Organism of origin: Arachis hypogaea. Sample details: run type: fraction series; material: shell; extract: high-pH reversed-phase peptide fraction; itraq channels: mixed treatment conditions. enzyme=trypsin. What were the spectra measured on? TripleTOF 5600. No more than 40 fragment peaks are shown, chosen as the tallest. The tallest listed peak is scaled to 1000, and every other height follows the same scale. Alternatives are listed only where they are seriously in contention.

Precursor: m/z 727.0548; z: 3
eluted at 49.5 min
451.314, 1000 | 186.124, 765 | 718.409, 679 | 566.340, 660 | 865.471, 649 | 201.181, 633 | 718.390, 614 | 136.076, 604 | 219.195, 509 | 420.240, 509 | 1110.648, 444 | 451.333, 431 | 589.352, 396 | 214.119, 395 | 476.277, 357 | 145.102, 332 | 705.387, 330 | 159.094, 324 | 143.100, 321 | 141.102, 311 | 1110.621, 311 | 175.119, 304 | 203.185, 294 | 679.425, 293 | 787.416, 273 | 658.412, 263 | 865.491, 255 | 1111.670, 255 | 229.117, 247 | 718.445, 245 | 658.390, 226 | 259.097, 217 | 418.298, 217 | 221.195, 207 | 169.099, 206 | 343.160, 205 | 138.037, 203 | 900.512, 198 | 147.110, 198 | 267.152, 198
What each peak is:
- 451.314: y1
- 476.277: b2
- 566.340: y2
- 589.352: b3
- 679.425: y3
- 718.409: b4
- 865.471: b5
Peptide call: [+304.2054]-GNLEFFEMDLLDK[+304.2054]
Est. probability: 99%
PTMs: an iTRAQ 8-plex tag on the N-terminus and an iTRAQ 8-plex tag on K13
Formula: C85[13C]14H155N21[15N]2O29S
Theoretical neutral mass: 2178.1492 Da
Intensity explained: 27%
Stretches of unproven order: G1-N2, F6-L10